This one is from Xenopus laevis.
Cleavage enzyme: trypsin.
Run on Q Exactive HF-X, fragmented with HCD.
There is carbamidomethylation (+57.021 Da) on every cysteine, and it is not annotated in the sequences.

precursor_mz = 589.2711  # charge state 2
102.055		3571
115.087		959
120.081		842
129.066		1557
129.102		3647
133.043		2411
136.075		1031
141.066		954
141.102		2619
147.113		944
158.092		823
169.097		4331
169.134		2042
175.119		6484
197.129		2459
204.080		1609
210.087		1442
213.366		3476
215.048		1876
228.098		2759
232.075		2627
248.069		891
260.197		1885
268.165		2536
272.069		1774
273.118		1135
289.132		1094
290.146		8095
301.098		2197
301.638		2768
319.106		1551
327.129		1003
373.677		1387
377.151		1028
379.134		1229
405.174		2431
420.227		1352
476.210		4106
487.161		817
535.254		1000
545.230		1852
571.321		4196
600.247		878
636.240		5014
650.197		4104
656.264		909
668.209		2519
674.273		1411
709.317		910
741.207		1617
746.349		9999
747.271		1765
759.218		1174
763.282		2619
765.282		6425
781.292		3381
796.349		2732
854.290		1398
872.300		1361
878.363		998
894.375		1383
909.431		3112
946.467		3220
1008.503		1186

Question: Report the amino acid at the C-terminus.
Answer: Lysine, i.e. K.

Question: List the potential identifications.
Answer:
1. ACSLPNDCLK, very high

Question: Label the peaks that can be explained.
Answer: 746.35 y6, 129.10 y1-18, 946.47 y8, 232.08 b2, 133.04 imm C(cam), 301.10 b3-18, 260.20 y2, 204.08 a2, 319.11 b3, 373.68 y6^2+, 420.23 y3, 535.25 y4, 147.11 y1

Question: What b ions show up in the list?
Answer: b2 and b3.

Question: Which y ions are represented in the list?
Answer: y1, y2, y3, y4, y6 and y8.

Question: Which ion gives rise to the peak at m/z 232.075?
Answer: The ion observed at m/z 232.075 is b2. It represents the first 2 residues (AC), charge 1+.